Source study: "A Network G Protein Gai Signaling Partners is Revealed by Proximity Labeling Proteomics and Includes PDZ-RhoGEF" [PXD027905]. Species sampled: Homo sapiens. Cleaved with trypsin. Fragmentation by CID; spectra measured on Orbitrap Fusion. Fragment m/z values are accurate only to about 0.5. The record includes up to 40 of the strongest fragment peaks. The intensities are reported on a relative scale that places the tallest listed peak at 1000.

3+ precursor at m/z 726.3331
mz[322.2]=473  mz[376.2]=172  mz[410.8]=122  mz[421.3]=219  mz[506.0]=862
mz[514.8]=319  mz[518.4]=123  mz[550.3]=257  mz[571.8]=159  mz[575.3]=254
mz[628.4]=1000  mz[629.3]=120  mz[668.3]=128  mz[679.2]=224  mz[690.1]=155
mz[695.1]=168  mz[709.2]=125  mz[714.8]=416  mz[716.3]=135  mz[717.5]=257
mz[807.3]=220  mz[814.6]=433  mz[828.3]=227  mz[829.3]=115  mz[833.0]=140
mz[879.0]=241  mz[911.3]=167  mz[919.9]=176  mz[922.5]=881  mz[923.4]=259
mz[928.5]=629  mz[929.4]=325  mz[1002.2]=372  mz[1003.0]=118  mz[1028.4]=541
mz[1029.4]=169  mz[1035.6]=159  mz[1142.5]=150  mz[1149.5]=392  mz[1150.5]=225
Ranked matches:
* (+229.16)-DC(+57.02)YC(+57.02)TVNLDQEEVFR, 0.99
Mods: a TMT 6/10/11-plex tag on the N-terminus, carbamidomethylation on C2 and carbamidomethylation on C4
Elemental formula: C89[13C]4H142N23[15N]O32S2
Calculated mass: 2175.9768 Da
Backbone bonds with an ion: 11 of 14
Source protein: Ras GTPase-activating protein 3 (RASA3, Q14644)
Protein's organism: Homo sapiens
Fragment assignments:
b8^2+: 628.4
y7: 922.5
b13^2+: 928.5
b6: 1028.4
y2: 322.2
b11^2+: 814.6
y9: 1149.5
b14^2+: 1002.2
b6^2+: 514.8
y7 isotope: 923.4
y4: 550.3
y9^2+: 575.3
b12^2+: 879.0
b4: 828.3
y9 isotope: 1150.5
y5: 679.2
y6: 807.3
y3: 421.3
b6 isotope: 1029.4
b5-H2O: 911.3
b7^2+: 571.8
y8: 1035.6
b7: 1142.5
b3: 668.3
y8^2+: 518.4
b4 isotope: 829.3